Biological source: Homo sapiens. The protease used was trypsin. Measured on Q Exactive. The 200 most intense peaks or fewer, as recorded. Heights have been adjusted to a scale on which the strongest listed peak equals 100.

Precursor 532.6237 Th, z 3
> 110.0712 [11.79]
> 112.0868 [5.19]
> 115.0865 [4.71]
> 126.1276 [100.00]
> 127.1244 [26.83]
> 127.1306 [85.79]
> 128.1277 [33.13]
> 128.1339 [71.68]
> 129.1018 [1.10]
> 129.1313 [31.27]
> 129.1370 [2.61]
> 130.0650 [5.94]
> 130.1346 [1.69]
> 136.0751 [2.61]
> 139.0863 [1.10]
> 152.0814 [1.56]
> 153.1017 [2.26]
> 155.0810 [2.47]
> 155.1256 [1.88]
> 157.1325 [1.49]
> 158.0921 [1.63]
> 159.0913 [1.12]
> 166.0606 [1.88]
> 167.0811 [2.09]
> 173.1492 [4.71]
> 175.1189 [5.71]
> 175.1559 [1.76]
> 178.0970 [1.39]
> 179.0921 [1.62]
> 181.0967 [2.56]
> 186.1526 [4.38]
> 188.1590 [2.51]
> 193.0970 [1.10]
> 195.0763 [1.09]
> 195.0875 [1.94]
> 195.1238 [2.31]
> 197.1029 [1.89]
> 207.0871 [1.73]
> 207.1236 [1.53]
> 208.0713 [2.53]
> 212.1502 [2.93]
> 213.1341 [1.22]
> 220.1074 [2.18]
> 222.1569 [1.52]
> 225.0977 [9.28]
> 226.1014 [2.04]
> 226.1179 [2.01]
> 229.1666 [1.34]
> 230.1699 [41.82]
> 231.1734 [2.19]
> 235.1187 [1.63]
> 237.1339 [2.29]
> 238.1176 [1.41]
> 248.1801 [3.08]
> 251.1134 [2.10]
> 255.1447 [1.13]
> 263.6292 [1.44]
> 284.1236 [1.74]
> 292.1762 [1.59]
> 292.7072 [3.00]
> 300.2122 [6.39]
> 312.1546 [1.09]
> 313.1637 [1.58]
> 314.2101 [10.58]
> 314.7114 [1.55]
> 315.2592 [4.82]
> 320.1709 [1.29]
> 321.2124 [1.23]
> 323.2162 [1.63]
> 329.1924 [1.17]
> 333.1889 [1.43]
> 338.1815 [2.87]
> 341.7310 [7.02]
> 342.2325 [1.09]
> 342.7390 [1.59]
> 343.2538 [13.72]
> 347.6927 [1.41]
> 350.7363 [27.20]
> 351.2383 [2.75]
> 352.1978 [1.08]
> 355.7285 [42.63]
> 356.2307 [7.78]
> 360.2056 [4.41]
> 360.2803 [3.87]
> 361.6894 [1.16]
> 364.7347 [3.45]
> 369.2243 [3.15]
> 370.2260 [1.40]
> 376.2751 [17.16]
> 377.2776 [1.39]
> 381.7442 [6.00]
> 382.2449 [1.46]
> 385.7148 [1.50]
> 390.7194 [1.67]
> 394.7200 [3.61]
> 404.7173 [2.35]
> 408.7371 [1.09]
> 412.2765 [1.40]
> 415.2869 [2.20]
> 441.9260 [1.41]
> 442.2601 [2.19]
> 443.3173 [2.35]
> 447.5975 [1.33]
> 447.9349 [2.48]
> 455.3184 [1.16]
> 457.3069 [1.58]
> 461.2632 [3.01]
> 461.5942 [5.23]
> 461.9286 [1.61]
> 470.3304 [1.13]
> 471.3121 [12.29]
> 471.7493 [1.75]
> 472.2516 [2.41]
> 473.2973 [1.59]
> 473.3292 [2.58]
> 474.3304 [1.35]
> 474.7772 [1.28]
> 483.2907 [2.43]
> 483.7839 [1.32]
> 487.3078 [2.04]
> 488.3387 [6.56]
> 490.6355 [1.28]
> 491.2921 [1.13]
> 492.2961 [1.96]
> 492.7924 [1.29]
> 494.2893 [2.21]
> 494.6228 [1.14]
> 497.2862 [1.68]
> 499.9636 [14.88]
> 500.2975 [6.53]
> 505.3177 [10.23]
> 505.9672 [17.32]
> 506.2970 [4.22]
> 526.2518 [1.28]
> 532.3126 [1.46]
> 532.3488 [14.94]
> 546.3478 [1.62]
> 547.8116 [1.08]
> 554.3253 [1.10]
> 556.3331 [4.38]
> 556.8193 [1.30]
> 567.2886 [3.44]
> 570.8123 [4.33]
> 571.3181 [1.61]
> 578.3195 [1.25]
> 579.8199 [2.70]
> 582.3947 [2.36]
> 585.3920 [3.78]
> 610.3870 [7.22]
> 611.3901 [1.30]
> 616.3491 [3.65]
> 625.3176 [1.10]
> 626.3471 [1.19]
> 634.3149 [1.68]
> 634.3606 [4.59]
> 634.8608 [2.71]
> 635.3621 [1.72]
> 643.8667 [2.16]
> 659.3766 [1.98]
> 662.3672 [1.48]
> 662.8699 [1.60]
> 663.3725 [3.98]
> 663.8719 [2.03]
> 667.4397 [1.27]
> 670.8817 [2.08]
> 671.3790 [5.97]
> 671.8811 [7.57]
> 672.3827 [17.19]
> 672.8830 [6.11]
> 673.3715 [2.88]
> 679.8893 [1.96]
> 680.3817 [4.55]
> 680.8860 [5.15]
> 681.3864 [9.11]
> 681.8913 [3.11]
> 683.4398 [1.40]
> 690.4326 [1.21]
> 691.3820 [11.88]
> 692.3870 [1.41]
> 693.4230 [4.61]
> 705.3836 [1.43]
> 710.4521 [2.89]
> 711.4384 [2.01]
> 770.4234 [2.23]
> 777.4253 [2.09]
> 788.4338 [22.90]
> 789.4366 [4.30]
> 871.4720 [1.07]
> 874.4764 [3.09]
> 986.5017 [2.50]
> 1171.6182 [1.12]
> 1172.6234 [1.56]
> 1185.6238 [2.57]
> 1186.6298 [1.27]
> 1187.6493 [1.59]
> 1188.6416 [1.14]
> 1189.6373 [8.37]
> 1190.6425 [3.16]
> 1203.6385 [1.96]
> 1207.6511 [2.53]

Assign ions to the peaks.
- y1 +K[TMT6plex], 376.2751
- y2 +E, 505.3177
- y3 +E, 634.3606
- y4 +G, 691.3820
- y5 +P, 788.4338
- y5++, 394.7200
- b1 +[TMT6plex]-L, 343.2538
- b2 +Q, 471.3121
- b3++ +R, 314.2101
- b4++ +T[Phospho], 404.7173
- y2-H2O, 487.3078
- y3-H2O, 616.3491
- y4-H2O, 673.3715
- y5-H2O, 770.4234
- y5-H2O++, 385.7148
- y6-H3PO4, 871.4720
- y8-H3PO4++, 578.3195
- b3-NH3, 610.3870
- b4-H3PO4, 710.4521
- b4-H3PO4++, 355.7285
- b7-H3PO4++, 497.2862
- a1, 315.2592
- a2, 443.3173
- prec-H3PO4+++, 499.9636
- int(PGE), 284.1236
- immonium R-NH3, 112.0868
- cleaved tag, 230.1699
- reporter, 126.1276
- reporter, 127.1244
- reporter, 127.1306
- reporter, 128.1277
- reporter, 128.1339
- reporter, 129.1313
- reporter, 129.1370
- reporter, 130.1346
- cleaved tag isotope, 231.1734
- b3++ isotope, 314.7114
- b4-H3PO4++ isotope, 356.2307
- y1 isotope, 377.2776
- prec-H3PO4+++ isotope, 500.2975
- b3-NH3 isotope, 611.3901
- y3 isotope, 635.3621
- y4 isotope, 692.3870
- y5 isotope, 789.4366

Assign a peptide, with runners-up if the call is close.
[TMT6plex]-LQRT[Phospho]PGEEK[TMT6plex] (very strong)

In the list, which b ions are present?
b1, b2, b3 and b4.